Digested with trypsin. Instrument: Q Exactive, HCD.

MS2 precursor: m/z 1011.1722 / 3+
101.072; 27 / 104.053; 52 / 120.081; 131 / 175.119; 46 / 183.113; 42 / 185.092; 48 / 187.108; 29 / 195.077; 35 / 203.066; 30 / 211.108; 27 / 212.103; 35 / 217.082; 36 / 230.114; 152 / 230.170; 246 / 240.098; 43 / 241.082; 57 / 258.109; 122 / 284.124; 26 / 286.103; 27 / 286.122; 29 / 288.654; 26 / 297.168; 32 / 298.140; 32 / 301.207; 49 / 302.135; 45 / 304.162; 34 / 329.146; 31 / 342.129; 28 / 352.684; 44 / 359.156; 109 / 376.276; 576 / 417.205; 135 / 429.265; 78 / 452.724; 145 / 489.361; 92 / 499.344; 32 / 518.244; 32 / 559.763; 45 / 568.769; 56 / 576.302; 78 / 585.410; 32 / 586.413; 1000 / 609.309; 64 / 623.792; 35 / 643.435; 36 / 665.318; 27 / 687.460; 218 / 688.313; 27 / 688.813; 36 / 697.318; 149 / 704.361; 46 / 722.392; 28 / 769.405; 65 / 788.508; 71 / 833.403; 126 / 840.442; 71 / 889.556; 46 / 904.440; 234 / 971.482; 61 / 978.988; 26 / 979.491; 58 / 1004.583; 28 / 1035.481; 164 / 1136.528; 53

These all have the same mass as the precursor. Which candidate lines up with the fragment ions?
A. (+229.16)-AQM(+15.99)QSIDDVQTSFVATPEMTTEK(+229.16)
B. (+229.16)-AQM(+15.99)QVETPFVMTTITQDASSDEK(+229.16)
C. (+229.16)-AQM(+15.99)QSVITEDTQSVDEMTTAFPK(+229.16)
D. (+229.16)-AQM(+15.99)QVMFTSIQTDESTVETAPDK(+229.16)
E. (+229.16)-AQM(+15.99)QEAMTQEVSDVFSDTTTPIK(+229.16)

Choice E, (+229.16)-AQM(+15.99)QEAMTQEVSDVFSDTTTPIK(+229.16). Tally of matched b and y ions: 5 for A, 5 for B, 5 for C, 5 for D and 15 for E.

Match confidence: 99%
Annotation: Imm-Q (101.072); Imm-M (104.053); Imm-F (120.081); int(VS) (187.108); int(SD) (203.066); int(TQ-H2O) (212.103); int(DT) (217.082); int(TQ) (230.114); tag ion (230.170); int(QE-H2O) (240.098); int(QE) (258.109); int(VSD-H2O) (284.124); b1+ (301.207); int(VSD) (302.135); int(QEA) (329.146); int(TQE) (359.156); y1+ (376.276); b2+ (429.265); y2+ (489.361); b3+ (576.302); y3+ (586.413); y4+ (687.460); b4+ (704.361); b5-CH4SO+ (769.405); y5+ (788.508); b5+ (833.403); b6-CH4SO+ (840.442); y6+ (889.556); b6+ (904.440); b7-CH4SO+ (971.482); y7+ (1004.583); b7+ (1035.481); b8+ (1136.528)